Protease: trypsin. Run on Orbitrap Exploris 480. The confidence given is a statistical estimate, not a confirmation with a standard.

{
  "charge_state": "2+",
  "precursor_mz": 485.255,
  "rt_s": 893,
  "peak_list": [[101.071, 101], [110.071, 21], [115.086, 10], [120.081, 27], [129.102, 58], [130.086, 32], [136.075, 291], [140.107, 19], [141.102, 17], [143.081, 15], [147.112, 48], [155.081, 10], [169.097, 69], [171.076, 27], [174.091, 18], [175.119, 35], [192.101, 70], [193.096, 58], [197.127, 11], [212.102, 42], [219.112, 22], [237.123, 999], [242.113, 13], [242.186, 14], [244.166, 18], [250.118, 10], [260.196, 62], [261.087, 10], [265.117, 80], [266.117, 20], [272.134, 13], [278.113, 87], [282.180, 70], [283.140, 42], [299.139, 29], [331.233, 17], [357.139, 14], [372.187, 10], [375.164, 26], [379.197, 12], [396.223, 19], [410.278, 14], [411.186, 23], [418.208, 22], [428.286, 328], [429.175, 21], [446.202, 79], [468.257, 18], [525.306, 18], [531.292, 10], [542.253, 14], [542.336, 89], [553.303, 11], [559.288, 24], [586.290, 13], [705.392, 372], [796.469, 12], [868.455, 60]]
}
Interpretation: TYYNPALK 0.99
Modified residues: none; Elemental formula: C46H68N10O13; Intensity explained: 77%; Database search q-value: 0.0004; Observed mass: 968.495 Da; Termini: one end was not made by the enzyme; Stretches of unproven order: Y3-N4
Peak labels: y1 +K = 147.11; y2 +L = 260.20; y3 +A = 331.23; y4 +P = 428.29; y6 +YN = 705.39; y7 +Y = 868.46; b2 +TY = 265.12; y1-18 = 129.10; y1-17 = 130.09; y2-18 = 242.19; y4-18 = 410.28; y5-17 = 525.31; a2 = 237.12; int. PA-28 = 141.10; int. PA = 169.10; int. NP = 212.10; int. YN-28 = 250.12; int. YN = 278.11; int. PAL = 282.18; int. NPA = 283.14; int. YNP = 375.16; int. NPAL = 396.22; int. YNPA = 446.20; imm Y = 136.08